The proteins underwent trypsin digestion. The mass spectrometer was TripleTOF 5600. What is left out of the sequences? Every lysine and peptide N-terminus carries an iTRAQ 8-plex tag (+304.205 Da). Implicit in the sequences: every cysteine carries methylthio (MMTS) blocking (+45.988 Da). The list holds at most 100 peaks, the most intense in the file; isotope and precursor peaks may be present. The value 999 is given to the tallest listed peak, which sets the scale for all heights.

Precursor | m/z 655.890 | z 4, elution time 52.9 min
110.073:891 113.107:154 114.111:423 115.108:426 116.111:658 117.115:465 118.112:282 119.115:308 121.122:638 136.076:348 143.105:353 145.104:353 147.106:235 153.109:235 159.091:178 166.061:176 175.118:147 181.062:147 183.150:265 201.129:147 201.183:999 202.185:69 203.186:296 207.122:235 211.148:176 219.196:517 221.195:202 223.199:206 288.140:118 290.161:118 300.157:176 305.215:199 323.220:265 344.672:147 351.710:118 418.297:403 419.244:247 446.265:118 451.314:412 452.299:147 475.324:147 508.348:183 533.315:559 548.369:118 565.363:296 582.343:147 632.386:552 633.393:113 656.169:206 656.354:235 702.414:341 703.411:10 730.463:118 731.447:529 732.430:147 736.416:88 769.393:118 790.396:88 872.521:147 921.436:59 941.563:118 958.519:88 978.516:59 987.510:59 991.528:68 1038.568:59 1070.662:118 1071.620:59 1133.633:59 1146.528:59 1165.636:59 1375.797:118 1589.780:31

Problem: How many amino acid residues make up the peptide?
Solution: A total of 19 residues.

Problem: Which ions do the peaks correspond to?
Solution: imm H 110.073, reporter 113.107, reporter 114.111, reporter 115.108, reporter 116.111, reporter 117.115, reporter 118.112, reporter 119.115, reporter 121.122, y(4)^2 351.710, b(1) 418.297, y(1) 451.314, y(2) 508.348, b(2) 533.315, y(3) 565.363, b(3) 632.386, b(3) M+1 633.393, y(4) 702.414, y(4) M+1 703.411, b(4) 731.447, y(6) 872.521, b(10) 1375.797

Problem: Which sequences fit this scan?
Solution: IDVVPIEPHALFLGIHGGK
Assignment confidence: 0.99

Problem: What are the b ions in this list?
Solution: b1, b2, b3, b4 and b10.